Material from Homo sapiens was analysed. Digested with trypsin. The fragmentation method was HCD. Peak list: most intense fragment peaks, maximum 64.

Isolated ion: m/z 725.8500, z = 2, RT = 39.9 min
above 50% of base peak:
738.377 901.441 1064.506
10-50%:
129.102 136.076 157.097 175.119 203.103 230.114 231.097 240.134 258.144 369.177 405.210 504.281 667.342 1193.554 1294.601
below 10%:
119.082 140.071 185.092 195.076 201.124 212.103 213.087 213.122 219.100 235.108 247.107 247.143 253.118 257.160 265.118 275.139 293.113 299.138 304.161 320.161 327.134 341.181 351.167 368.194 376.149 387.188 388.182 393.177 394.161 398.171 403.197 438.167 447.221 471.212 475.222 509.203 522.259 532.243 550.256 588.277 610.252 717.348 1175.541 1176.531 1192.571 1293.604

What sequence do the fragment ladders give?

For the precursor at m/z 725.8500 in charge state 2+, the neutral mass is 1449.685 Da.

y ladder as read from the C-terminus, with water plus a proton (19.018) as the base:
y1 175.119: +156.101 = R
y2 304.161: +129.042 = E
y3 405.210: +101.049 = T
y4 504.281: +99.071 = V
y5 667.342: +163.061 = Y
y6 738.377: +71.035 = A
y7 901.441: +163.064 = Y
y8 1064.506: +163.065 = Y
y9 1193.554: +129.048 = perhaps E
y10 1294.601: +101.047 = T
What remains between the final y ion and the whole peptide (MH+)? 156.09 = a gap (could be R, or G + V, in either order)

Here is the b series, read from the N-terminus and starting from a proton (1.007):
b? 157.097: +156.090 = a gap (could be R, or G + V, in either order)
b? 258.144: +101.047 = T
b? 387.188: +129.044 = perhaps E
b? 550.256: +163.068 = Y

Result: [156.090 Da]T[129.044 Da]YYAYVTER, incomplete where a mass is shown.

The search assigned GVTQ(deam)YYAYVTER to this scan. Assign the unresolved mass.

GV weighs 156.090, for the gap of 156.090.
Q(deam) weighs 129.043, for the gap of 129.044.
The whole peptide comes to 1449.678 Da, against 1449.685 measured.

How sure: very likely, 90%
Identified fragments:
a2 129.102
immonium Y 136.076
b2 157.097
y1 175.119
internal VT 201.124
internal TQ(deam)-CO 203.103
internal TQ(deam)-H2O 213.087
internal TQ(deam) 231.097
internal YA 235.108
b3-H2O 240.134
b3 258.144
internal Q(deam)Y-CO 265.118
internal Q(deam)Y 293.113
internal YY-CO 299.138
y2 304.161
internal YY 327.134
b4-H2O 369.177
internal TQ(deam)Y-H2O 376.149
b4 387.188
y3-NH3 388.182
internal TQ(deam)Y 394.161
internal YYA 398.171
y3 405.210
y4 504.281
a5 522.259
b5-H2O 532.243
b5 550.256
y9-H2O++ 588.277
y5 667.342
y6 738.377
y7 901.441
y8 1064.506
y9-H2O 1175.541
y9-NH3 1176.531
y9 1193.554
y10 1294.601